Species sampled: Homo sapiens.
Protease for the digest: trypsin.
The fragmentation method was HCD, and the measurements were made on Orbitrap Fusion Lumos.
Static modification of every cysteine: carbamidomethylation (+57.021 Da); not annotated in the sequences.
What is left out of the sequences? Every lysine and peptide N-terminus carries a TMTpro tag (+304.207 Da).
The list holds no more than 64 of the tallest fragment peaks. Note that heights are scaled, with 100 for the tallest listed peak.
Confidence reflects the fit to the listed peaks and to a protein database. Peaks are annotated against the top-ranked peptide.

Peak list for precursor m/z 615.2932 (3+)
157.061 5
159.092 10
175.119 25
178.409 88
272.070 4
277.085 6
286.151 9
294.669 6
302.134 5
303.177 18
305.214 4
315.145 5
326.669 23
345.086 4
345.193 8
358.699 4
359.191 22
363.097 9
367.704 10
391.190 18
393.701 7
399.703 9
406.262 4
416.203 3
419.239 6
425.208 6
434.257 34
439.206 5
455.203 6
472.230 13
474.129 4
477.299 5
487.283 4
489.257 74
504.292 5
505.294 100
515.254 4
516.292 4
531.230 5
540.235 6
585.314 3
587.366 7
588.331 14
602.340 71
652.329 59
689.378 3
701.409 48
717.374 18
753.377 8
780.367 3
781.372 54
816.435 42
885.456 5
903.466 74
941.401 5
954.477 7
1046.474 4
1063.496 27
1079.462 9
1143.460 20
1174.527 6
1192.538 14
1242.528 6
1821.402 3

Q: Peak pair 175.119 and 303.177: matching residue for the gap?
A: Difference 128.058, in line with glutamine (Q) (residue mass 128.059).

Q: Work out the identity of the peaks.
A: b_2 at 505.294, y_3 at 489.257, y_7 at 903.466, y_4 at 602.340, b_3 at 652.329, b_4 at 781.372, y_5 at 701.409, y_6 at 816.435, b_1 at 434.257, y_8 at 1063.496, y_1 at 175.119, b_7 at 1143.460, y_2 at 303.177, b_4-CH4SO at 717.374, y_9 at 1192.538, b_3-CH4SO at 588.331, y_3-NH3 at 472.230, Imm-W at 159.092, y_2-NH3 at 286.151, b_7-CH4SO at 1079.462, internal-CSD at 363.097, a_4 at 753.377, b_8 at 1242.528, y_9-H2O at 1174.527, internal-M(ox)E at 277.085, a_2 at 477.299, b_5 at 941.401, y_7-H2O at 885.456, internal-SDV at 302.134, internal-WQ at 315.145, b_2-H2O at 487.283, internal-CSD-H2O at 345.086, a_1 at 406.262, y_8-NH3 at 1046.474, tag ion at 305.214, y_4-NH3 at 585.314

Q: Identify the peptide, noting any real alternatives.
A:
1. EAM(ox)ECSDVIWQR, probability 99%